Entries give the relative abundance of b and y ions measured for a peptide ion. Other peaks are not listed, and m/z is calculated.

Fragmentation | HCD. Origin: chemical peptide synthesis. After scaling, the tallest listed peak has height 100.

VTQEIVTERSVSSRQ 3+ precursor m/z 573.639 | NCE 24
peak 201.123 24 "b_2", peak 329.182 3 "b_3", peak 410.225 2 "y_7^2",
peak 458.225 9 "b_4", peak 474.746 4 "y_8^2", peak 477.242 7 "y_4",
peak 525.270 26 "y_9^2", peak 571.309 5 "b_5", peak 572.304 2 "b_10^2",
peak 574.805 43 "y_10^2", peak 576.310 1 "y_5", peak 631.347 35 "y_11^2",
peak 663.342 2 "y_6", peak 670.377 1 "b_6", peak 695.868 65 "y_12^2",
peak 759.897 100 "y_13^2", peak 810.421 35 "y_14^2"

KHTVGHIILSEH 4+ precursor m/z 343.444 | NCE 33
peak 156.077 100 "y_1", peak 266.161 5 "b_2", peak 285.119 9 "y_2",
peak 299.663 2 "y_5^2", peak 330.682 15 "b_6^2", peak 367.209 3 "b_3",
peak 372.151 25 "y_3", peak 387.224 3 "b_7^2", peak 453.246 1 "y_8^2",
peak 485.235 12 "y_4", peak 598.320 4 "y_5", peak 660.358 4 "b_6",
peak 711.404 1 "y_6"

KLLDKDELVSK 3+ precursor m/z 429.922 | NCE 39
peak 147.113 41 "y_1", peak 234.145 100 "y_2", peak 242.186 4 "b_2",
peak 333.213 29 "y_3", peak 355.270 4 "b_3", peak 357.213 6 "b_6^2",
peak 409.735 4 "y_7^2", peak 446.297 14 "y_4", peak 467.248 8 "y_8^2",
peak 470.297 10 "b_4", peak 523.790 4 "y_9^2", peak 575.340 10 "y_5",
peak 598.392 2 "b_5", peak 690.367 20 "y_6", peak 818.462 8 "y_7",
peak 842.462 4 "b_7", peak 933.489 16 "y_8", peak 1046.573 2 "y_9"

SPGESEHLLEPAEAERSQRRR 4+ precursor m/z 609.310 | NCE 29
peak 175.119 22 "y_1", peak 185.092 22 "b_2", peak 242.114 9 "b_3",
peak 286.842 7 "y_6^3", peak 353.536 4 "y_8^3", peak 362.648 6 "b_7^2",
peak 371.156 11 "b_4", peak 419.190 6 "b_8^2", peak 429.760 2 "y_6^2",
peak 452.580 41 "y_11^3", peak 458.188 2 "b_5", peak 495.594 6 "y_12^3",
peak 533.289 12 "y_13^3", peak 540.254 7 "b_10^2", peak 570.983 19 "y_14^3",
peak 594.321 7 "y_9^2", peak 616.670 35 "y_15^3", peak 629.840 3 "y_10^2",
peak 659.684 13 "y_16^3", peak 678.366 31 "y_11^2", peak 688.695 57 "y_17^3",
peak 724.290 7 "b_7", peak 731.709 20 "y_18^3", peak 742.887 10 "y_12^2",
peak 750.716 100 "y_19^3", peak 754.040 7 "b_20^3", peak 783.067 9 "y_20^3",
peak 799.430 15 "y_13^2", peak 837.374 6 "b_8", peak 855.972 6 "y_14^2",
peak 1079.500 6 "b_10"

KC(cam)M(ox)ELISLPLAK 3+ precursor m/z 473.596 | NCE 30
peak 147.113 11 "y_1", peak 214.647 5 "y_4^2", peak 218.150 19 "y_2",
peak 283.109 16 "b_4^2", peak 331.234 6 "y_3", peak 339.651 6 "b_5^2",
peak 371.247 2 "y_7^2", peak 428.287 100 "y_4", peak 436.168 7 "b_3",
peak 439.709 2 "b_7^2", peak 541.371 11 "y_5", peak 565.211 80 "b_4",
peak 628.403 92 "y_6", peak 678.295 63 "b_5", peak 741.487 34 "y_7",
peak 791.379 7 "b_6", peak 878.411 6 "b_7"

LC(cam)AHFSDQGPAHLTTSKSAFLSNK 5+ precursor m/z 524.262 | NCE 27
peak 131.081 18 "y_2^2", peak 147.113 29 "y_1", peak 241.613 18 "b_4^2",
peak 261.156 18 "y_2", peak 274.122 47 "b_2", peak 304.674 12 "y_5^2",
peak 315.147 12 "b_5^2", peak 345.159 6 "b_3", peak 348.188 41 "y_3",
peak 358.663 18 "b_6^2", peak 383.708 6 "y_7^2", peak 416.176 24 "b_7^2",
peak 441.196 29 "b_12^3", peak 461.272 59 "y_4", peak 478.596 29 "y_13^3",
peak 478.891 6 "b_13^3", peak 480.206 12 "b_8^2", peak 482.218 53 "b_4",
peak 491.272 6 "y_9^2", peak 508.716 12 "b_9^2", peak 534.626 41 "y_15^3",
peak 541.796 18 "y_10^2", peak 553.634 100 "y_16^3", peak 592.320 59 "y_11^2",
peak 596.320 29 "y_17^3", peak 608.340 76 "y_5", peak 634.662 24 "y_18^3",
peak 648.862 71 "y_12^2", peak 661.291 24 "b_12^2", peak 663.673 47 "y_19^3",
peak 679.377 41 "y_6", peak 712.695 47 "y_20^3", peak 717.391 24 "y_13^2",
peak 752.910 12 "y_14^2", peak 758.382 12 "y_21^3", peak 766.409 71 "y_7",
peak 768.357 6 "b_14^2", peak 801.436 24 "y_15^2", peak 818.880 12 "b_15^2",
peak 829.947 24 "y_16^2", peak 831.345 12 "b_7", peak 862.396 12 "b_16^2",
peak 959.404 6 "b_8", peak 1016.425 6 "b_9"

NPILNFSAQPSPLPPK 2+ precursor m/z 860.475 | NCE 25
peak 147.113 7 "y_1", peak 212.103 19 "b_2", peak 244.166 7 "y_2",
peak 325.187 85 "b_3", peak 341.218 100 "y_3", peak 438.271 41 "b_4",
peak 551.355 11 "y_5", peak 552.314 22 "b_5", peak 699.382 22 "b_6",
peak 735.440 67 "y_7", peak 786.414 7 "b_7", peak 803.454 26 "y_15^2",
peak 857.452 7 "b_8", peak 863.499 19 "y_8", peak 934.536 26 "y_9",
peak 985.510 22 "b_9", peak 1021.568 63 "y_10", peak 1168.636 37 "y_11",
peak 1282.679 81 "y_12", peak 1379.732 22 "b_13", peak 1395.763 63 "y_13",
peak 1508.847 7 "y_14"

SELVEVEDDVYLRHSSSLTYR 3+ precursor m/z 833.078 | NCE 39
peak 175.119 32 "y_1", peak 217.082 100 "b_2", peak 330.166 33 "b_3",
peak 338.182 5 "y_2", peak 429.234 3 "b_4", peak 439.230 5 "y_3",
peak 553.789 2 "y_9^2", peak 639.346 3 "y_5", peak 691.862 6 "y_11^2",
peak 726.378 6 "y_6", peak 741.397 37 "y_12^2", peak 798.910 28 "y_13^2",
peak 813.410 10 "y_7", peak 856.424 10 "y_14^2", peak 886.429 3 "b_15^2",
peak 920.945 15 "y_15^2", peak 950.469 24 "y_8", peak 970.479 18 "y_16^2",
peak 1035.000 26 "y_17^2", peak 1084.535 13 "y_18^2"

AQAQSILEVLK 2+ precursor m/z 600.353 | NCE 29
peak 147.113 7 "y_1", peak 200.103 90 "b_2", peak 260.197 11 "y_2",
peak 271.140 21 "b_3", peak 359.265 8 "y_3", peak 399.199 4 "b_4",
peak 488.308 10 "y_4", peak 601.392 16 "y_5", peak 714.476 13 "y_6",
peak 801.508 48 "y_7", peak 929.567 31 "y_8", peak 1000.604 100 "y_9"

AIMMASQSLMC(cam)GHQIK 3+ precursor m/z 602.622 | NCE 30
peak 147.113 30 "y_1", peak 185.128 82 "b_2", peak 260.197 20 "y_2",
peak 316.169 19 "b_3", peak 388.255 12 "y_3", peak 437.207 3 "y_7^2",
peak 493.749 2 "y_8^2", peak 525.314 8 "y_4", peak 537.265 12 "y_9^2",
peak 582.336 21 "y_5", peak 601.294 9 "y_10^2", peak 644.810 59 "y_11^2",
peak 680.329 95 "y_12^2", peak 742.366 53 "y_6", peak 745.849 81 "y_13^2",
peak 811.370 100 "y_14^2", peak 873.407 64 "y_7", peak 986.491 30 "y_8",
peak 1073.523 61 "y_9", peak 1201.582 12 "y_10", peak 1288.614 16 "y_11",
peak 1359.651 14 "y_12"

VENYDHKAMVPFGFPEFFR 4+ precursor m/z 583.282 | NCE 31
peak 175.119 5 "y_1", peak 229.118 11 "b_2", peak 322.187 4 "y_2",
peak 343.161 4 "b_3", peak 348.179 71 "y_5^2", peak 421.713 3 "y_6^2",
peak 428.873 3 "b_11^3", peak 469.256 28 "y_3", peak 544.745 1 "b_9^2",
peak 594.279 8 "b_10^2", peak 598.298 30 "y_4", peak 642.806 1 "b_11^2",
peak 695.351 100 "y_5", peak 744.851 11 "b_13^2", peak 758.310 3 "b_6",
peak 818.385 2 "b_14^2", peak 842.420 2 "y_6", peak 886.405 2 "b_7",
peak 899.441 6 "y_7", peak 957.442 1 "b_8", peak 1046.509 2 "y_8",
peak 1088.483 2 "b_9", peak 1187.551 5 "b_10"